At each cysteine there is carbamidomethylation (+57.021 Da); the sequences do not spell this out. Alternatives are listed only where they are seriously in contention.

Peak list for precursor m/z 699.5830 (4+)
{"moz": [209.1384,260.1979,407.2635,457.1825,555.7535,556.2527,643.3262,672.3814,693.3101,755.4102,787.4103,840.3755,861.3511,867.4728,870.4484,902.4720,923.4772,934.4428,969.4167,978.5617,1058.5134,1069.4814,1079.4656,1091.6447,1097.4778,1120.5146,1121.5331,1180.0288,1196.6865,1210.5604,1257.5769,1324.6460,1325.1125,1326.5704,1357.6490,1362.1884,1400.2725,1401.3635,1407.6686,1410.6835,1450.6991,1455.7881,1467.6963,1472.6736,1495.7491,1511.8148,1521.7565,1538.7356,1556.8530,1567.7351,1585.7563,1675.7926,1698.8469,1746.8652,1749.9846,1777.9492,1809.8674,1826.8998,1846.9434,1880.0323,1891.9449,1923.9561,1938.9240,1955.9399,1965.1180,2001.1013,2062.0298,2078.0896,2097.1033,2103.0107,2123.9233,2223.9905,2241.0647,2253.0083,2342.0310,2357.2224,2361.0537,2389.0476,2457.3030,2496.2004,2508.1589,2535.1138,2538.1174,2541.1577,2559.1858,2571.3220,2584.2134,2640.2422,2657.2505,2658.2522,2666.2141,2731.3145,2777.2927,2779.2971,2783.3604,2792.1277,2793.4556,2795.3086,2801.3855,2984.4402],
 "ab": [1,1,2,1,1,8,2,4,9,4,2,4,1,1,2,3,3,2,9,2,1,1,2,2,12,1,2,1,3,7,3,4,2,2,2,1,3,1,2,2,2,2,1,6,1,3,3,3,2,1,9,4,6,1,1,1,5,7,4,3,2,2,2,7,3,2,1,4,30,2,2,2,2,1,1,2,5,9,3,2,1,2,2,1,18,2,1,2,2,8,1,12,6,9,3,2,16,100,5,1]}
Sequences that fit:
  HVGFDHFEQLLSGAHWM(ox)DQHFLK (99%)
PTMs: oxidation on M17 | Formula: C129H179N35O34S | Calculated monoisotopic mass: 2794.3074 Da | Matched intensity: 61% | Bond coverage: 19 of 22 | Precursor neutral mass: 2794.303 Da | Cleavage: one end was not made by the enzyme | Order taken from the database: G3-D5, Q19-H20
Peak annotations: y2 260.1979, y3 407.2635, y5 672.3814, y6 787.4103, y7 934.4428, y8 1120.5146, y9 1257.5769, y12 1472.6736, y13 1585.7563, y14 1698.8469, y15 1826.8998, y16 1955.9399, y17 2103.0107, y21 2559.1858, y22 2658.2522, b5 556.2527, b6 693.3101, b7 840.3755, b8 969.4167, b9 1097.4778, b10 1210.5604, b12 1410.6835, b13 1467.6963, b14 1538.7356, b15 1675.7926, b18 2123.9233, b20 2389.0476, b22(2+) 1325.1125, y7-64 870.4484, y13-64 1521.7565, y13-18 1567.7351, y15-17 1809.8674, y16-64 1891.9449, y16-17 1938.9240, y21-18 2541.1577, y22-18 2640.2422, b9-18 1079.4656, a2 209.1384, a9 1069.4814, a20 2361.0537, p 2795.3086, int(GFDH) 457.1825

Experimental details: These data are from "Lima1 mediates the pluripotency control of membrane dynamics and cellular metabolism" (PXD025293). Organism(s): Mus musculus. Sample conditions: treatment: proximity-dependent biotinylation of Lima1 interactors; extract: anti-biotin antibody enrichment of biotinylated peptides. Protein digestion was performed with trypsin. Spectrometer: timsTOF Pro. Fragment m/z values are singly charged equivalents where a charge could be assigned, and as recorded otherwise.